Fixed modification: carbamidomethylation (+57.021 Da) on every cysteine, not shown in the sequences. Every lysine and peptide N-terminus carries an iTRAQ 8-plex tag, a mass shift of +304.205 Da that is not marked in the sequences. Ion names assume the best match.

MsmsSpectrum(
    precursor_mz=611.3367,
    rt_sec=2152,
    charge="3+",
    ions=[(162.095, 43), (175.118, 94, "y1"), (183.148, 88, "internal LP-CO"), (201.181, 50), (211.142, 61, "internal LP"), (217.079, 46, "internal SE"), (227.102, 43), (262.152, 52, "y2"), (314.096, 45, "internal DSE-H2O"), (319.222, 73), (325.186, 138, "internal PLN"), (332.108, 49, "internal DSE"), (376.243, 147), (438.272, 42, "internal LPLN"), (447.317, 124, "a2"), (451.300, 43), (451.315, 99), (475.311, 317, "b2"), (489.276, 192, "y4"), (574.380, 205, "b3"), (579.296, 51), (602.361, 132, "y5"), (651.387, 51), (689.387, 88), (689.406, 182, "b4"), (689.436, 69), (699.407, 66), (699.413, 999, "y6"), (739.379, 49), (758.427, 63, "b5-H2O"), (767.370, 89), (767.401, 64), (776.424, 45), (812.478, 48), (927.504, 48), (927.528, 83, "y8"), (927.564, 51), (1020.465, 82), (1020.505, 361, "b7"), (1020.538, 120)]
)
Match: GIVDSEDLPLNISR
Match confidence: 0.99
Next best: none
PTMs: only the fixed ones | Theoretical neutral mass: 1830.9994 Da | Backbone bonds with an ion: 10 of 13 | Taxon: Mus musculus | Order taken from the database: G1-I2, S5-E6, N11-I12

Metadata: Sample organism: Mus musculus. Sample details: material: cultured fibroblast cells; time: 24 h treatment; medium: DMEM with 10% fetal bovine serum; mixed in run: normal NIH-3T3 and Ras-transformed NIH-3T3 cells treated with vehicle (DMSO), geldanamycin, PU-H71 or pochoxime A. Enzyme used for proteolysis: trypsin. Mass spectrometer used: TripleTOF 5600.